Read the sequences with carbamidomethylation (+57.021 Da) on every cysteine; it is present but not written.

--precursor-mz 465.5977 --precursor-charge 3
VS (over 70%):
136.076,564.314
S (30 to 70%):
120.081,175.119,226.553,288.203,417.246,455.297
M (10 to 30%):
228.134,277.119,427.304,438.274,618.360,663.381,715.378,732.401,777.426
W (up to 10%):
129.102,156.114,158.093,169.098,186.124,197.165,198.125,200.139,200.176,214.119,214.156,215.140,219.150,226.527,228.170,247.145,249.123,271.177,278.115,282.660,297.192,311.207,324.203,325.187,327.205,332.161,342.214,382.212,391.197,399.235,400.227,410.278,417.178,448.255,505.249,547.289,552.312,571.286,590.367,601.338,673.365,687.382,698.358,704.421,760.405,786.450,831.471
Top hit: KVNIYNVFELR
Probability correct: 99%
Calculated monoisotopic mass: 1393.7718 Da
Precursor mass error: -0.4 ppm
Backbone bonds with an ion: 9 of 10
Neutral mass: 1393.771 Da
Order taken from the database: K1-V2
Labelled peaks: {"y(1) +R": 175.119, "y(2) +L": 288.203, "y(3) +E": 417.246, "y(4) +F": 564.314, "y(4) 2+": 282.660, "y(5) +V": 663.381, "y(6) +N": 777.426, "b(2) +KV": 228.170, "b(3) +N": 342.214, "b(4) +I": 455.297, "b(5) +Y": 618.360, "b(6) +N": 732.401, "b(7) +V": 831.471, "y(1)-NH3": 158.093, "y(2)-NH3": 271.177, "y(3)-H2O": 399.235, "y(4)-NH3": 547.289, "y(6)-NH3": 760.405, "b(3)-H2O": 324.203, "b(3)-NH3": 325.187, "b(4)-NH3": 438.274, "b(4)-H2O 2+": 219.150, "b(5)-NH3": 601.338, "b(6)-NH3": 715.378, "a(2)": 200.176, "a(4)": 427.304, "a(5)": 590.367, "int(VN-CO)": 186.124, "int(NI-CO)": 200.139, "int(VN)": 214.119, "int(NI)": 228.134, "int(VF)": 247.145, "int(FE-CO)": 249.123, "int(FE)": 277.119, "int(YN)": 278.115, "int(VNI)": 327.205, "int(NIY)": 391.197, "immonium F": 120.081, "immonium Y": 136.076}

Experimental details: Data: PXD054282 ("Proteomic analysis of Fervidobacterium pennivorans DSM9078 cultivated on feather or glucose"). Organism of origin: Fervidobacterium pennivorans DSM 9078. The sample: strain: DSM 9078; genome: CP003260. The protease here was trypsin. Instrument = Orbitrap Exploris 480.